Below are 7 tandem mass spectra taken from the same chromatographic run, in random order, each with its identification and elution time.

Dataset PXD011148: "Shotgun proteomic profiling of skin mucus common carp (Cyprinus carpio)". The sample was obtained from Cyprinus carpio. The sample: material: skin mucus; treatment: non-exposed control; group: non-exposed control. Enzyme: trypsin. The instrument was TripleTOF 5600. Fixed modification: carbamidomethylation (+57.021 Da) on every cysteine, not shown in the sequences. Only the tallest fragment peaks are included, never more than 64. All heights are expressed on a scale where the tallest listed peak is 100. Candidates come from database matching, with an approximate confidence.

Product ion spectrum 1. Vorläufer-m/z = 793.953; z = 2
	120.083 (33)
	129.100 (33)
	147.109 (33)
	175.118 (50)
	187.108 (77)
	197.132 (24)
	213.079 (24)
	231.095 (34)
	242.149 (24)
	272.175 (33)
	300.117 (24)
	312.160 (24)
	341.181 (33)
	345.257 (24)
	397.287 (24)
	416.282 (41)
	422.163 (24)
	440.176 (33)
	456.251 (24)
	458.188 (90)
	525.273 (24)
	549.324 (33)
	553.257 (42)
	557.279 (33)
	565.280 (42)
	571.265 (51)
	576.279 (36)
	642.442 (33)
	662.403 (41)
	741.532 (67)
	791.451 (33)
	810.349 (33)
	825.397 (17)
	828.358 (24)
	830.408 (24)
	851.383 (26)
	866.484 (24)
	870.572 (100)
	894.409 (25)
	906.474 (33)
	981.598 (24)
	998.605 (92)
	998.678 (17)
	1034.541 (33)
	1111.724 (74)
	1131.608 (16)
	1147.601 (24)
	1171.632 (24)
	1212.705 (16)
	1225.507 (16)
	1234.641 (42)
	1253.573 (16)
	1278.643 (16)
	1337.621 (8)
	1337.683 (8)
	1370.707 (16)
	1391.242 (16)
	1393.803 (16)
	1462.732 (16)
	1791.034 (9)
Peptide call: ETSGTLQEVLLAVVK
Posterior probability: 99%
Fragment ions:
	120.083 (33) (unknown)
	129.100 (33) (unknown)
	147.109 (33) (unknown)
	175.118 (50) (unknown)
	187.108 (77) (unknown)
	197.132 (24) (unknown)
	213.079 (24) (unknown)
	231.095 (34) (b2)
	242.149 (24) (unknown)
	272.175 (33) (unknown)
	300.117 (24) (b3-H2O)
	312.160 (24) (unknown)
	341.181 (33) (unknown)
	345.257 (24) (y3)
	397.287 (24) (unknown)
	416.282 (41) (y4)
	422.163 (24) (unknown)
	440.176 (33) (unknown)
	456.251 (24) (unknown)
	458.188 (90) (b5-H2O)
	525.273 (24) (unknown)
	549.324 (33) (unknown)
	553.257 (42) (unknown)
	557.279 (33) (unknown)
	565.280 (42) (unknown)
	571.265 (51) (b6-H2O)
	576.279 (36) (unknown)
	642.442 (33) (y6)
	662.403 (41) (unknown)
	741.532 (67) (y7)
	791.451 (33) (unknown)
	810.349 (33) (unknown)
	825.397 (17) (unknown)
	828.358 (24) (b8-H2O)
	830.408 (24) (unknown)
	851.383 (26) (unknown)
	866.484 (24) (unknown)
	870.572 (100) (y8)
	894.409 (25) (unknown)
	906.474 (33) (unknown)
	981.598 (24) (y9-NH3)
	998.605 (92) (y9)
	998.678 (17) (unknown)
	1034.541 (33) (unknown)
	1111.724 (74) (y10)
	1131.608 (16) (unknown)
	1147.601 (24) (unknown)
	1171.632 (24) (b11)
	1212.705 (16) (unknown)
	1225.507 (16) (unknown)
	1234.641 (42) (unknown)
	1253.573 (16) (unknown)
	1278.643 (16) (unknown)
	1337.621 (8) (unknown)
	1337.683 (8) (unknown)
	1370.707 (16) (unknown)
	1391.242 (16) (unknown)
	1393.803 (16) (unknown)
	1462.732 (16) (unknown)
	1791.034 (9) (unknown)
Eluted at 90.8 min

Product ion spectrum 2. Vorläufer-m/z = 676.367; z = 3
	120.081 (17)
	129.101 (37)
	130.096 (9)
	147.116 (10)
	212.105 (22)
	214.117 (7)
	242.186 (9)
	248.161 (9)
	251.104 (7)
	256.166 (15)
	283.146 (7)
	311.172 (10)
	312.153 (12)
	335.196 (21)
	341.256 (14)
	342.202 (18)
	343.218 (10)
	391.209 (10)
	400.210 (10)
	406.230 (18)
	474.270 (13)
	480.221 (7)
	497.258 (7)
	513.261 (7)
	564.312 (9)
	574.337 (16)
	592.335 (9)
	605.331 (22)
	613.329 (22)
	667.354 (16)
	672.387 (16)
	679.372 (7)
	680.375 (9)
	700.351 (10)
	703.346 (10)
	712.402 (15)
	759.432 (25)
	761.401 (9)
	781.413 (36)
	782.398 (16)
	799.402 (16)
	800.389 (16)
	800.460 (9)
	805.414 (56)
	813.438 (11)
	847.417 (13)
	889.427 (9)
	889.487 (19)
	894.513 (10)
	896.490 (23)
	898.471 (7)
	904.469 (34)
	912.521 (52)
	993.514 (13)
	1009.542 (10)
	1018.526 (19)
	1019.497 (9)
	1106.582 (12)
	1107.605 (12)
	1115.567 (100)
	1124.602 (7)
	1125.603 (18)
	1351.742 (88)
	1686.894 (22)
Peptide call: VKGDVNVSIPNVEGNVATSK
Posterior probability: 99%
Fragment ions:
	120.081 (17) (unknown)
	129.101 (37) (unknown)
	130.096 (9) (unknown)
	147.116 (10) (y1)
	212.105 (22) (PN internal)
	214.117 (7) (unknown)
	242.186 (9) (unknown)
	248.161 (9) (unknown)
	251.104 (7) (unknown)
	256.166 (15) (unknown)
	283.146 (7) (unknown)
	311.172 (10) (PNV internal)
	312.153 (12) (unknown)
	335.196 (21) (y3)
	341.256 (14) (unknown)
	342.202 (18) (unknown)
	343.218 (10) (unknown)
	391.209 (10) (b8-H2O++)
	400.210 (10) (unknown)
	406.230 (18) (y4)
	474.270 (13) (unknown)
	480.221 (7) (unknown)
	497.258 (7) (unknown)
	513.261 (7) (unknown)
	564.312 (9) (unknown)
	574.337 (16) (unknown)
	592.335 (9) (unknown)
	605.331 (22) (unknown)
	613.329 (22) (b6)
	667.354 (16) (b13-H2O++)
	672.387 (16) (unknown)
	679.372 (7) (unknown)
	680.375 (9) (unknown)
	700.351 (10) (unknown)
	703.346 (10) (unknown)
	712.402 (15) (b7)
	759.432 (25) (unknown)
	761.401 (9) (unknown)
	781.413 (36) (b8-H2O)
	782.398 (16) (b8-NH3)
	799.402 (16) (unknown)
	800.389 (16) (unknown)
	800.460 (9) (unknown)
	805.414 (56) (y8)
	813.438 (11) (unknown)
	847.417 (13) (unknown)
	889.427 (9) (unknown)
	889.487 (19) (unknown)
	894.513 (10) (b9-H2O)
	896.490 (23) (unknown)
	898.471 (7) (unknown)
	904.469 (34) (y9)
	912.521 (52) (b9)
	993.514 (13) (unknown)
	1009.542 (10) (unknown)
	1018.526 (19) (y10)
	1019.497 (9) (unknown)
	1106.582 (12) (b11-NH3)
	1107.605 (12) (unknown)
	1115.567 (100) (y11)
	1124.602 (7) (unknown)
	1125.603 (18) (unknown)
	1351.742 (88) (b13)
	1686.894 (22) (unknown)
Eluted at 40.7 min

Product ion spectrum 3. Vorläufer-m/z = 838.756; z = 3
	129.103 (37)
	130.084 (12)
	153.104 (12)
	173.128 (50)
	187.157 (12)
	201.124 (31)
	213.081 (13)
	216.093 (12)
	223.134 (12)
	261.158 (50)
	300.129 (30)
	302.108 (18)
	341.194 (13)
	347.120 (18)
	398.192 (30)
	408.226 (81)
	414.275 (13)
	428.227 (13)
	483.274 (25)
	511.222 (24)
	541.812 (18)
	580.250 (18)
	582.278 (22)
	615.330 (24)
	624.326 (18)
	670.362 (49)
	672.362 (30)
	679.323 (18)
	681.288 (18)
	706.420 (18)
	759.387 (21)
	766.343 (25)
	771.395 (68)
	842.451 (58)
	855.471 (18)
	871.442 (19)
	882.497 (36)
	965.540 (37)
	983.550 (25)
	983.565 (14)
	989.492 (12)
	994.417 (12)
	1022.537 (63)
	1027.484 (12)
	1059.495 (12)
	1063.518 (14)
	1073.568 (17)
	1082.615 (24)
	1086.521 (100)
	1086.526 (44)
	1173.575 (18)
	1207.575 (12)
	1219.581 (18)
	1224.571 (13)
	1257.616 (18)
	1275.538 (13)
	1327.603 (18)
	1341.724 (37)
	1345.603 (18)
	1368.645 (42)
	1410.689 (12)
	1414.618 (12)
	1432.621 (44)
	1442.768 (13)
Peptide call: SLGTQKGPITVSGDSPM(ox)ATYVFGGK
Posterior probability: 99%
Fragment ions:
	129.103 (37) (y1-H2O)
	130.084 (12) (y1-NH3)
	153.104 (12) (unknown)
	173.128 (50) (a2)
	187.157 (12) (unknown)
	201.124 (31) (b2)
	213.081 (13) (unknown)
	216.093 (12) (unknown)
	223.134 (12) (unknown)
	261.158 (50) (y3)
	300.129 (30) (unknown)
	302.108 (18) (unknown)
	341.194 (13) (unknown)
	347.120 (18) (SGDS internal)
	398.192 (30) (unknown)
	408.226 (81) (y4)
	414.275 (13) (unknown)
	428.227 (13) (unknown)
	483.274 (25) (b10-H2O++)
	511.222 (24) (unknown)
	541.812 (18) (b11++)
	580.250 (18) (unknown)
	582.278 (22) (unknown)
	615.330 (24) (unknown)
	624.326 (18) (unknown)
	670.362 (49) (y6)
	672.362 (30) (b7)
	679.323 (18) (unknown)
	681.288 (18) (unknown)
	706.420 (18) (unknown)
	759.387 (21) (unknown)
	766.343 (25) (y15++)
	771.395 (68) (y7)
	842.451 (58) (y8)
	855.471 (18) (unknown)
	871.442 (19) (unknown)
	882.497 (36) (b9)
	965.540 (37) (b10-H2O)
	983.550 (25) (b10)
	983.565 (14) (unknown)
	989.492 (12) (y9)
	994.417 (12) (unknown)
	1022.537 (63) (unknown)
	1027.484 (12) (unknown)
	1059.495 (12) (unknown)
	1063.518 (14) (unknown)
	1073.568 (17) (unknown)
	1082.615 (24) (b11)
	1086.521 (100) (unknown)
	1086.526 (44) (y10)
	1173.575 (18) (y11)
	1207.575 (12) (unknown)
	1219.581 (18) (unknown)
	1224.571 (13) (unknown)
	1257.616 (18) (unknown)
	1275.538 (13) (unknown)
	1327.603 (18) (y13-H2O)
	1341.724 (37) (b14)
	1345.603 (18) (y13)
	1368.645 (42) (y14-CH4SO)
	1410.689 (12) (unknown)
	1414.618 (12) (y14-H2O)
	1432.621 (44) (y14)
	1442.768 (13) (unknown)
Eluted at 51.2 min

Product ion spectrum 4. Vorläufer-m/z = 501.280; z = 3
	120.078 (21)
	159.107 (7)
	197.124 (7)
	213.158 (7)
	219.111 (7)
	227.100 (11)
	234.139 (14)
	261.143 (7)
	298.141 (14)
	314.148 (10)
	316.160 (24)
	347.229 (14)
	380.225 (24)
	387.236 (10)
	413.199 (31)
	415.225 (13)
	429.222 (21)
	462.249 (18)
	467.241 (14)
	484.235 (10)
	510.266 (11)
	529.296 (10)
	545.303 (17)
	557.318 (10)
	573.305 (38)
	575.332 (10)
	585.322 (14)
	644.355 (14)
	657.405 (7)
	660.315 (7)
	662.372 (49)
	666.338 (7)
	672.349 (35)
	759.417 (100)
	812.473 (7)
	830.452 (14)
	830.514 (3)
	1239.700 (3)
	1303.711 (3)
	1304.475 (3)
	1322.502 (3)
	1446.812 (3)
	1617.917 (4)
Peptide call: SPFAVAVAPSLDLSK
Posterior probability: 99%
Fragment ions:
	120.078 (21) (Imm-F)
	159.107 (7) (unknown)
	197.124 (7) (unknown)
	213.158 (7) (unknown)
	219.111 (7) (FA internal)
	227.100 (11) (unknown)
	234.139 (14) (y2)
	261.143 (7) (unknown)
	298.141 (14) (unknown)
	314.148 (10) (b3-H2O)
	316.160 (24) (PFA internal)
	347.229 (14) (y3)
	380.225 (24) (unknown)
	387.236 (10) (unknown)
	413.199 (31) (PSLD internal)
	415.225 (13) (unknown)
	429.222 (21) (unknown)
	462.249 (18) (y4)
	467.241 (14) (unknown)
	484.235 (10) (unknown)
	510.266 (11) (unknown)
	529.296 (10) (unknown)
	545.303 (17) (a6)
	557.318 (10) (y5-H2O)
	573.305 (38) (b6)
	575.332 (10) (y5)
	585.322 (14) (unknown)
	644.355 (14) (y6-H2O)
	657.405 (7) (unknown)
	660.315 (7) (unknown)
	662.372 (49) (y6)
	666.338 (7) (unknown)
	672.349 (35) (unknown)
	759.417 (100) (y7)
	812.473 (7) (unknown)
	830.452 (14) (y8)
	830.514 (3) (unknown)
	1239.700 (3) (unknown)
	1303.711 (3) (unknown)
	1304.475 (3) (unknown)
	1322.502 (3) (unknown)
	1446.812 (3) (unknown)
	1617.917 (4) (unknown)
Eluted at 69.8 min

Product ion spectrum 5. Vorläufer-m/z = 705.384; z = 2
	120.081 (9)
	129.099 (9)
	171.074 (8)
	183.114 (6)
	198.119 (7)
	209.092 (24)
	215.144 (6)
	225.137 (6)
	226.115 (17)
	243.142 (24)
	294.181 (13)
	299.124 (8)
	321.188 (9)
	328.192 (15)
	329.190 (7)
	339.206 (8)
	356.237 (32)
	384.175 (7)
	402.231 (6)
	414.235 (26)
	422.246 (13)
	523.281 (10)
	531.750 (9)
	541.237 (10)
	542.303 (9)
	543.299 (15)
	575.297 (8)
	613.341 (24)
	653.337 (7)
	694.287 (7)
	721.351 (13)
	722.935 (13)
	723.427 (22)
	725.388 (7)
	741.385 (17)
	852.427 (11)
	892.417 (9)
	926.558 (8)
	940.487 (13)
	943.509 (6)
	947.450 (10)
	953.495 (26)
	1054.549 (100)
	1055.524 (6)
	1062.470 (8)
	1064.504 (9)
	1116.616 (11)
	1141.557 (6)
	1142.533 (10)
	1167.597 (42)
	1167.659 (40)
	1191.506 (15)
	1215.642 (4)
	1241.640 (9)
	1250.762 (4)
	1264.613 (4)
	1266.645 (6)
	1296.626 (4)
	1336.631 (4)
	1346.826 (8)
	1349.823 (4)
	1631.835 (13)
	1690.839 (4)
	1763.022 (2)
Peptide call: NKLTTESITGAFK
Posterior probability: 99%
Fragment ions:
	120.081 (9) (Imm-F)
	129.099 (9) (unknown)
	171.074 (8) (unknown)
	183.114 (6) (unknown)
	198.119 (7) (unknown)
	209.092 (24) (unknown)
	215.144 (6) (unknown)
	225.137 (6) (b2-H2O)
	226.115 (17) (b2-NH3)
	243.142 (24) (b2)
	294.181 (13) (y2)
	299.124 (8) (unknown)
	321.188 (9) (unknown)
	328.192 (15) (unknown)
	329.190 (7) (unknown)
	339.206 (8) (b3-NH3)
	356.237 (32) (unknown)
	384.175 (7) (unknown)
	402.231 (6) (unknown)
	414.235 (26) (unknown)
	422.246 (13) (y4)
	523.281 (10) (y5)
	531.750 (9) (unknown)
	541.237 (10) (unknown)
	542.303 (9) (unknown)
	543.299 (15) (unknown)
	575.297 (8) (unknown)
	613.341 (24) (unknown)
	653.337 (7) (unknown)
	694.287 (7) (unknown)
	721.351 (13) (unknown)
	722.935 (13) (unknown)
	723.427 (22) (unknown)
	725.388 (7) (unknown)
	741.385 (17) (unknown)
	852.427 (11) (unknown)
	892.417 (9) (unknown)
	926.558 (8) (unknown)
	940.487 (13) (unknown)
	943.509 (6) (unknown)
	947.450 (10) (unknown)
	953.495 (26) (y9)
	1054.549 (100) (y10)
	1055.524 (6) (unknown)
	1062.470 (8) (unknown)
	1064.504 (9) (unknown)
	1116.616 (11) (unknown)
	1141.557 (6) (unknown)
	1142.533 (10) (unknown)
	1167.597 (42) (unknown)
	1167.659 (40) (unknown)
	1191.506 (15) (unknown)
	1215.642 (4) (unknown)
	1241.640 (9) (unknown)
	1250.762 (4) (unknown)
	1264.613 (4) (unknown)
	1266.645 (6) (unknown)
	1296.626 (4) (unknown)
	1336.631 (4) (unknown)
	1346.826 (8) (unknown)
	1349.823 (4) (unknown)
	1631.835 (13) (unknown)
	1690.839 (4) (unknown)
	1763.022 (2) (unknown)
Eluted at 33.2 min

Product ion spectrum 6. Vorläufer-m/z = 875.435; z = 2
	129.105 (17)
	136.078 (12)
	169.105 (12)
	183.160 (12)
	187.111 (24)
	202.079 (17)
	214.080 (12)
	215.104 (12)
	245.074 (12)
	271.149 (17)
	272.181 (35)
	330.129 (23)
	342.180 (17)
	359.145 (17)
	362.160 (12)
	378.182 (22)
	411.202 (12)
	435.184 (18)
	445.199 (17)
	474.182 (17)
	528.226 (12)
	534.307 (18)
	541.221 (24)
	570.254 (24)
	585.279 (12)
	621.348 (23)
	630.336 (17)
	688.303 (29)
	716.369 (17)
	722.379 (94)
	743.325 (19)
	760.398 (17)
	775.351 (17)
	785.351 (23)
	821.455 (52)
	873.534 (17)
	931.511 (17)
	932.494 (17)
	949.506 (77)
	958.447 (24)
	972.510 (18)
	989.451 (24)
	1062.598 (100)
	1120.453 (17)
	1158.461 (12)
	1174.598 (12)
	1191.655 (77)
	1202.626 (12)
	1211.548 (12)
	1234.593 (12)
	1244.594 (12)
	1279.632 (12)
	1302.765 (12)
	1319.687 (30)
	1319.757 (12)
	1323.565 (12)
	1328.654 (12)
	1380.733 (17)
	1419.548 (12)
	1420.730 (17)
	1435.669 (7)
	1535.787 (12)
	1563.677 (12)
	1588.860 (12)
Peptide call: DVDTQELQVTSYVPR
Posterior probability: 99%
Fragment ions:
	129.105 (17) (unknown)
	136.078 (12) (Imm-Y)
	169.105 (12) (unknown)
	183.160 (12) (unknown)
	187.111 (24) (a2)
	202.079 (17) (unknown)
	214.080 (12) (unknown)
	215.104 (12) (b2)
	245.074 (12) (unknown)
	271.149 (17) (unknown)
	272.181 (35) (unknown)
	330.129 (23) (b3)
	342.180 (17) (unknown)
	359.145 (17) (unknown)
	362.160 (12) (unknown)
	378.182 (22) (unknown)
	411.202 (12) (unknown)
	435.184 (18) (unknown)
	445.199 (17) (unknown)
	474.182 (17) (DTQE internal)
	528.226 (12) (unknown)
	534.307 (18) (y4)
	541.221 (24) (b5-H2O)
	570.254 (24) (unknown)
	585.279 (12) (unknown)
	621.348 (23) (unknown)
	630.336 (17) (unknown)
	688.303 (29) (unknown)
	716.369 (17) (unknown)
	722.379 (94) (y6)
	743.325 (19) (unknown)
	760.398 (17) (unknown)
	775.351 (17) (unknown)
	785.351 (23) (unknown)
	821.455 (52) (y7)
	873.534 (17) (unknown)
	931.511 (17) (y8-H2O)
	932.494 (17) (y8-NH3)
	949.506 (77) (y8)
	958.447 (24) (unknown)
	972.510 (18) (unknown)
	989.451 (24) (unknown)
	1062.598 (100) (y9)
	1120.453 (17) (unknown)
	1158.461 (12) (unknown)
	1174.598 (12) (y10-NH3)
	1191.655 (77) (y10)
	1202.626 (12) (unknown)
	1211.548 (12) (unknown)
	1234.593 (12) (unknown)
	1244.594 (12) (unknown)
	1279.632 (12) (unknown)
	1302.765 (12) (unknown)
	1319.687 (30) (y11)
	1319.757 (12) (unknown)
	1323.565 (12) (unknown)
	1328.654 (12) (unknown)
	1380.733 (17) (unknown)
	1419.548 (12) (unknown)
	1420.730 (17) (y12)
	1435.669 (7) (unknown)
	1535.787 (12) (y13)
	1563.677 (12) (unknown)
	1588.860 (12) (unknown)
Eluted at 62.1 min

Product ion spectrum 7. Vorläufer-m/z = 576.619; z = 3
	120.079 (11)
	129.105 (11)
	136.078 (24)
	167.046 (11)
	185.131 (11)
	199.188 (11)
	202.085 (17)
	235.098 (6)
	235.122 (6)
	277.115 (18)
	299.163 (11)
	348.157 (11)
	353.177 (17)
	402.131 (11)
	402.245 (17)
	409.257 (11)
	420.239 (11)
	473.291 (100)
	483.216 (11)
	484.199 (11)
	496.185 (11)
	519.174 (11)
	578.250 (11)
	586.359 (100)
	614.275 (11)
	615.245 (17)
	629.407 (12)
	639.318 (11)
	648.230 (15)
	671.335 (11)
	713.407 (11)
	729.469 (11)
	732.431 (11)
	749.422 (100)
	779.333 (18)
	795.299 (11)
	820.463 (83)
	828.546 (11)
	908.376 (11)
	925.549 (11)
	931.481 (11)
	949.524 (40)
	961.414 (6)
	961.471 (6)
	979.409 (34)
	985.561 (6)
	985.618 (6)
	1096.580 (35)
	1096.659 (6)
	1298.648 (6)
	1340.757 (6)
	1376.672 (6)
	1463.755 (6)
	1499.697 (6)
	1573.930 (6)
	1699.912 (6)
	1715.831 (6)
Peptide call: SNIDAMFEAYIANLR
Posterior probability: 99%
Fragment ions:
	120.079 (11) (Imm-F)
	129.105 (11) (unknown)
	136.078 (24) (Imm-Y)
	167.046 (11) (unknown)
	185.131 (11) (unknown)
	199.188 (11) (unknown)
	202.085 (17) (b2)
	235.098 (6) (unknown)
	235.122 (6) (unknown)
	277.115 (18) (FE internal)
	299.163 (11) (unknown)
	348.157 (11) (unknown)
	353.177 (17) (unknown)
	402.131 (11) (unknown)
	402.245 (17) (y3)
	409.257 (11) (unknown)
	420.239 (11) (unknown)
	473.291 (100) (y4)
	483.216 (11) (b5-H2O)
	484.199 (11) (b5-NH3)
	496.185 (11) (unknown)
	519.174 (11) (unknown)
	578.250 (11) (unknown)
	586.359 (100) (y5)
	614.275 (11) (unknown)
	615.245 (17) (b6-NH3)
	629.407 (12) (unknown)
	639.318 (11) (unknown)
	648.230 (15) (unknown)
	671.335 (11) (unknown)
	713.407 (11) (unknown)
	729.469 (11) (unknown)
	732.431 (11) (unknown)
	749.422 (100) (y6)
	779.333 (18) (b7)
	795.299 (11) (unknown)
	820.463 (83) (y7)
	828.546 (11) (unknown)
	908.376 (11) (b8)
	925.549 (11) (unknown)
	931.481 (11) (y8-H2O)
	949.524 (40) (y8)
	961.414 (6) (b9-H2O)
	961.471 (6) (unknown)
	979.409 (34) (b9)
	985.561 (6) (unknown)
	985.618 (6) (unknown)
	1096.580 (35) (y9)
	1096.659 (6) (unknown)
	1298.648 (6) (y11)
	1340.757 (6) (unknown)
	1376.672 (6) (unknown)
	1463.755 (6) (unknown)
	1499.697 (6) (unknown)
	1573.930 (6) (unknown)
	1699.912 (6) (unknown)
	1715.831 (6) (unknown)
Eluted at 101.3 min